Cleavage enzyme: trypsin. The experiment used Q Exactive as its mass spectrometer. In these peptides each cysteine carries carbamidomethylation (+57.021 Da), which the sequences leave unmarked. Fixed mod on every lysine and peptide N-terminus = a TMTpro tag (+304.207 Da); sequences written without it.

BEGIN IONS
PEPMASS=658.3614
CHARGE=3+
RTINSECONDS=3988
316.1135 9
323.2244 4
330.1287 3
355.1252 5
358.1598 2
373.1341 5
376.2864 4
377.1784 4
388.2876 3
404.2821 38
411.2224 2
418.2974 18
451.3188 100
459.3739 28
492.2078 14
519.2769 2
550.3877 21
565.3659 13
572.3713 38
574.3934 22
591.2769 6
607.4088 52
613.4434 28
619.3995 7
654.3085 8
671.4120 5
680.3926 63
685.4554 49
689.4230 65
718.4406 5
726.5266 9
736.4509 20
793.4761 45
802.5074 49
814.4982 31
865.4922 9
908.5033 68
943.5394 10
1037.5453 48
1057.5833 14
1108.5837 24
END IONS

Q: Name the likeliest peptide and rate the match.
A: IFDIDEAEEGVK
ID confidence: 99%
Other contenders: n/a

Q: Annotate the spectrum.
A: 451.3188 is y1, 550.3877 is y2, 607.4088 is y3, 736.4509 is y4, 865.4922 is y5, 418.2974 is b1, 565.3659 is b2, 680.3926 is b3, 793.4761 is b4, 908.5033 is b5, 1037.5453 is b6, 1108.5837 is b7, 718.4406 is y4-H2O, 316.1135 is internal-DEA, 330.1287 is internal-EAE, 358.1598 is internal-IDE